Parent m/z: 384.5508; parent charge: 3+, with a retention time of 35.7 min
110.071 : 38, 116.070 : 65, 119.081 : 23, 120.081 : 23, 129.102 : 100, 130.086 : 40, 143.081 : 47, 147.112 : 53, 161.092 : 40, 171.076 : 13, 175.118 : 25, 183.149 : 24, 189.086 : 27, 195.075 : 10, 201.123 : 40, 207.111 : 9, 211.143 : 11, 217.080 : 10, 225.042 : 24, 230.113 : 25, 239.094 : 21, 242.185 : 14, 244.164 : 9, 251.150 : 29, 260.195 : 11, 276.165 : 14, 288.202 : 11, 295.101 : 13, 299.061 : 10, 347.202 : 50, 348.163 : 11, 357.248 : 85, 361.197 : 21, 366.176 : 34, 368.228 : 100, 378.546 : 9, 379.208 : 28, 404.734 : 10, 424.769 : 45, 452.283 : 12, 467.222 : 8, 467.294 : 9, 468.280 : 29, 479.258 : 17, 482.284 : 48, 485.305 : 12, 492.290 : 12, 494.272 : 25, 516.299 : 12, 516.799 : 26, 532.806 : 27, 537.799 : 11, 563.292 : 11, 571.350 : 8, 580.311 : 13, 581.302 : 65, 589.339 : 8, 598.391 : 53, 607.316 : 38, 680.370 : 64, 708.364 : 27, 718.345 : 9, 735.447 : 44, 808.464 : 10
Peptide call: STDIHLQPLK (99%)
Chemical formula: C51H86N14O16; Calculated monoisotopic mass: 1150.6346 Da; Share of listed intensity explained: 51%; Bond coverage: 9 of 9; Protein: Zinc finger protein 397 (ZNF397, Q8NF99); Position in protein: 162-171
Explained peaks: {"110.071": "immonium H", "129.102": "y1-H2O", "130.086": "y1-NH3", "147.112": "y1", "161.092": "a2", "171.076": "b2-H2O", "189.086": "b2", "242.185": "y2-H2O", "260.195": "y2", "357.248": "y3", "366.176": "int. DIH", "368.228": "y6++", "378.546": "precursor-H2O+++", "379.208": "int. HLQ", "424.769": "y7++", "452.283": "int. LQPL", "467.222": "int. TDIH", "467.294": "y4-H2O", "468.280": "y4-NH3", "479.258": "int. DIHL", "482.284": "y8++", "485.305": "y4", "492.290": "int. IHLQ", "532.806": "y9++", "598.391": "y5", "735.447": "y6"}

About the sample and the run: Organism: Homo sapiens. Fragmentation = HCD.